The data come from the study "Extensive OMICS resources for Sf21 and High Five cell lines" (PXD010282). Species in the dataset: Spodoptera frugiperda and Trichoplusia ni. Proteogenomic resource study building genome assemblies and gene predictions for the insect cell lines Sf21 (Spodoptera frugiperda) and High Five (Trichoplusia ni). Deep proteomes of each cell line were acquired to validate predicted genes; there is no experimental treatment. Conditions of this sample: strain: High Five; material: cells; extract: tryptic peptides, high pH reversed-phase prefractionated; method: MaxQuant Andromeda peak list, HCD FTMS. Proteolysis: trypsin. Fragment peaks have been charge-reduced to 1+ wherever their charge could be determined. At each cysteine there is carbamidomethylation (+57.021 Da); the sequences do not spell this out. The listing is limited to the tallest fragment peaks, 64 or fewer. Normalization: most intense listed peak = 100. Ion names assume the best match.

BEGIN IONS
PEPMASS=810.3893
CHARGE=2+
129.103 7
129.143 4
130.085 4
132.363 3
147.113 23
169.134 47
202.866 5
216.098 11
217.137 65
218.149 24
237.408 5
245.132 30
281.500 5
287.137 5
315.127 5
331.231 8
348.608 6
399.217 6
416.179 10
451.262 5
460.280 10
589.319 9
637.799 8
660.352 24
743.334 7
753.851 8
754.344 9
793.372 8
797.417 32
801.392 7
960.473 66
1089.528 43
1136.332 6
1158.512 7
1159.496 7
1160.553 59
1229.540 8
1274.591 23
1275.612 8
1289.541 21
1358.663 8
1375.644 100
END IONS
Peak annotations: {"y1": 147.113, "y2": 218.149, "y3": 331.231, "y4": 460.280, "y5": 589.319, "y6": 660.352, "y7": 797.417, "y7^2+": 399.217, "y8": 960.473, "y9": 1089.528, "y10": 1160.553, "y11": 1274.591, "y11^2+": 637.799, "y12": 1375.644, "y13^2+": 753.851, "b2": 245.132, "b11": 1289.541, "y1-H2O": 129.103, "y1-NH3": 130.085, "a2": 217.137, "p-H2O^2+": 801.392, "internal TN": 216.098, "internal NAE": 315.127, "internal TNAE": 416.179}
Likeliest peptide: LMTNAEYHAEELAK
How sure: very high
Modifications: none | Monoisotopic mass: 1618.7661 Da | Mass error: -1.3 ppm | Intensity explained: 80% | Observed mass: 1618.764 Da | Residues the ladder does not order: none